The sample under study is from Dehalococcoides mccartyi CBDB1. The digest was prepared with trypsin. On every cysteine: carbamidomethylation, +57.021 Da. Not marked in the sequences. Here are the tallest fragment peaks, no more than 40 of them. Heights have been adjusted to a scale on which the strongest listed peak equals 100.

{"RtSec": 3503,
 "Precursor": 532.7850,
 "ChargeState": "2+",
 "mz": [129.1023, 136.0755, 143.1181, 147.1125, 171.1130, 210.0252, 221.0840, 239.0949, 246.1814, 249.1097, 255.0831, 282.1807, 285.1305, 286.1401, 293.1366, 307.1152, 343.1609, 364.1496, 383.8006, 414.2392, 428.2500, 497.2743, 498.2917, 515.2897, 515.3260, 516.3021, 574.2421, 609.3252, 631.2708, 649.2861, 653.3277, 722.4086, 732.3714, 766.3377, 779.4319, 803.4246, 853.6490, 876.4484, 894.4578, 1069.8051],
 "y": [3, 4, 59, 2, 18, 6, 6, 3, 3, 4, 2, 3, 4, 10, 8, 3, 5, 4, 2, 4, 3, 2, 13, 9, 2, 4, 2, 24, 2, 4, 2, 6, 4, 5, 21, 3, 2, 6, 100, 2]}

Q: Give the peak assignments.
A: y1 147.11; y2 246.18; y5 609.33; y6 722.41; y7 779.43; y8 894.46; b2 171.11; b3 286.14; b4 343.16; y1-18 129.10; y8-18 876.45; a2 143.12; int(SFE) 364.15

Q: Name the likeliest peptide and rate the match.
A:
1. AVDGISFEVK	firm

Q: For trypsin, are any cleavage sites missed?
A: Count: 0.

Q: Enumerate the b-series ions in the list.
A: b2, b3 and b4.

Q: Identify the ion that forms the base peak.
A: Ion: y8. m/z: 894.4578. Corresponds to the last 8 residues (DGISFEVK), charge 1+.